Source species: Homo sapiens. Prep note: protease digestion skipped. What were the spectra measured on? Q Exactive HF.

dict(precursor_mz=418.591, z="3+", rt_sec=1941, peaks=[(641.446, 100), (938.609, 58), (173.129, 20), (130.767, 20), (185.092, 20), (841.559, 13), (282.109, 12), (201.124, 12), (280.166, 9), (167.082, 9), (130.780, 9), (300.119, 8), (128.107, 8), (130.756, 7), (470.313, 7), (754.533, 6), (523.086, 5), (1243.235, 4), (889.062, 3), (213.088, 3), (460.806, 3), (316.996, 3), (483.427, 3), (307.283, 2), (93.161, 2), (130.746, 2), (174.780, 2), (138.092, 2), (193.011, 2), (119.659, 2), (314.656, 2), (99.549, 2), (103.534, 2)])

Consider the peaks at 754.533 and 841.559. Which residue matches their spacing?
It works out to 87.026, which fits serine (S) (residue mass 87.032).

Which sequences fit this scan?
VTDPSIPIRKK
Estimated confidence: 0.99

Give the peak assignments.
[(167.082, "internal PS-H2O"), (173.129, "a2+"), (185.092, "internal PS"), (201.124, "b2+"), (213.088, "internal DP"), (282.109, "internal DPS-H2O"), (300.119, "internal DPS"), (460.806, "y8-H2O++"), (641.446, "y5+"), (754.533, "y6+"), (841.559, "y7+"), (938.609, "y8+")]

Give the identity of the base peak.
m/z 641.446 is due to y5+, that is, the last 5 residues (PIRKK), charge 1+.

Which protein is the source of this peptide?
ETS-related transcription factor Elf-4 (ELF4, Q99607), residues 190 to 200.

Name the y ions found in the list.
y5, y6, y7 and y8.

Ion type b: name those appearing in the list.
b2.